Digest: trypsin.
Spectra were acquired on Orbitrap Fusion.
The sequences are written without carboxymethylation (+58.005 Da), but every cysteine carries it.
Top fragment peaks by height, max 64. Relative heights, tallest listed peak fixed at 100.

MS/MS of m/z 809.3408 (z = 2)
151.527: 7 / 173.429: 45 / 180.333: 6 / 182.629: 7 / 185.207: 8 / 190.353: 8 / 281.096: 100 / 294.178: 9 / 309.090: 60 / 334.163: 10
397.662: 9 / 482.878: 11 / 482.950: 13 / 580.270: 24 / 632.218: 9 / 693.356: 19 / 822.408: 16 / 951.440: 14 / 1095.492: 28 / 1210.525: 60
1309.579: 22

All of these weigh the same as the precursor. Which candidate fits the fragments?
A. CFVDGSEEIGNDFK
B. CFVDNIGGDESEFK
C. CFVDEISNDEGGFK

Selected: A, CFVDGSEEIGNDFK. b and y ions that find a matching peak: 9 for A, 5 for B and 5 for C.

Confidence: very strong
Fragment annotation: a2 281.096; y2 294.178; b2 309.090; y5 580.270; y6 693.356; y7 822.408; y8 951.440; y10 1095.492; y11 1210.525; y12 1309.579